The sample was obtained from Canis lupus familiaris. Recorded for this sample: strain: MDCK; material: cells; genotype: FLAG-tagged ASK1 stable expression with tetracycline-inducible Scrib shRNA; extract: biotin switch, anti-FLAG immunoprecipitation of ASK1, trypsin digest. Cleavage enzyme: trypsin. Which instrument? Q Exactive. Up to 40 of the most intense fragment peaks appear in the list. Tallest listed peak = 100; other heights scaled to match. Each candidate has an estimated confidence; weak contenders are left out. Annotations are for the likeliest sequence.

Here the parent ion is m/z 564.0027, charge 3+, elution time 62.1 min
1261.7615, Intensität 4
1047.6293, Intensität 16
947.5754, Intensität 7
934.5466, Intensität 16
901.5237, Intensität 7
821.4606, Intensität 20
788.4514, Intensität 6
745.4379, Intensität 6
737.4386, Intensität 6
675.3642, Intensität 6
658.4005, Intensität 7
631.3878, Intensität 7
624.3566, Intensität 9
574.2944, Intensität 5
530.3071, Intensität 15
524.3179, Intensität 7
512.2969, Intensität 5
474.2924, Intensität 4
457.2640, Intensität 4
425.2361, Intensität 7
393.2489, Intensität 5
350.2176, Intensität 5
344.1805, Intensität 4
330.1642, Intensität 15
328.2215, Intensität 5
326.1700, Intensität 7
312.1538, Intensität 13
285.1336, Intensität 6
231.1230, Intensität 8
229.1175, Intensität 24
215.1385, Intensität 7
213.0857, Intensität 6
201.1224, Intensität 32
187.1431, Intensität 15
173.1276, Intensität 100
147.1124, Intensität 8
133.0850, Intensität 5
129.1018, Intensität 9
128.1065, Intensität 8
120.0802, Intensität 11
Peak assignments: 147.1124 [y1+ +K], 393.2489 [y3+ +FV], 530.3071 [y4+ +H], 658.4005 [y5+ +K], 821.4606 [y6+ +Y], 934.5466 [y7+ +I], 1047.6293 [y8+ +L], 524.3179 [y8++], 1261.7615 [y10+ +TI], 631.3878 [y10++], 745.4379 [y12++ +VE], 201.1224 [b2+ +SI], 129.1018 [y1-H2O+], 512.2969 [y4-H2O+], 173.1276 [a2+], 187.1431 [int. TI-CO], 215.1385 [int. TI], 229.1175 [int. VE], 285.1336 [int. HF], 312.1538 [int. VET-H2O], 326.1700 [int. ETI-H2O], 328.2215 [int. TIL], 330.1642 [int. VET], 344.1805 [int. ETI], 457.2640 [int. ETIL], 120.0802 [Imm-F]
Likeliest peptide: SIVETILIYKHFVK
Assignment confidence: 0.95
Calculated mass: 1688.9865 Da
Error: -0.2 ppm
Species: Canis lupus
Observed mass: 1688.986 Da
Stretches of unproven order: S1-I2, V3-E4, T5-I6, F12-V13